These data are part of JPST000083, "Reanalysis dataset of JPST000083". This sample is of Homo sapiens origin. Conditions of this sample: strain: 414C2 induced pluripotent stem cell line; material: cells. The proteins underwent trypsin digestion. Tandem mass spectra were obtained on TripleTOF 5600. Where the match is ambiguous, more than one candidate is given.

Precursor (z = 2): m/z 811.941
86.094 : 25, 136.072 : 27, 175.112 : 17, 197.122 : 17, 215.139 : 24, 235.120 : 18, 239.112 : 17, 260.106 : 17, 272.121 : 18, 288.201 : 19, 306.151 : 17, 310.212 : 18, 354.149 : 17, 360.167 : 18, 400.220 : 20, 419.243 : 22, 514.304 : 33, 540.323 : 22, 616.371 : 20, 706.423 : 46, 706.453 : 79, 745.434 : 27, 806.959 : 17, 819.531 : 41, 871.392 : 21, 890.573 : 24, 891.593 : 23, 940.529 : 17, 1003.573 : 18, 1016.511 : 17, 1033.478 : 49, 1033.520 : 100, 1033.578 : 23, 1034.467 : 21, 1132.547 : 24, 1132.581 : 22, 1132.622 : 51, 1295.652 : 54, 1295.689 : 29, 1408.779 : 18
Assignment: LTIYVC(cam)QESLQLR
ID confidence: 99%
Modifications: carbamidomethylation on C6 | Chemical formula: C71H119N19O22S | Calculated mass: 1621.8498 Da | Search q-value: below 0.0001 | From protein: Alpha-globin transcription factor CP2 (TFCP2, Q12800) | Position in protein: 390-402 | Organism: Homo sapiens | Order not fixed by the main ion series: L1-T2, C6-Q7, S9-Q11, L12-R13
Matched peaks: 288.20: y(2) +LR | 616.37: y(5) +SLQ | 745.43: y(6) +E | 1033.52: y(8) +C(cam)Q | 1132.58: y(9) +V | 1295.65: y(10) +Y | 215.14: b(2) +LT | 310.21: b(3)-H2O | 86.09: immonium L/I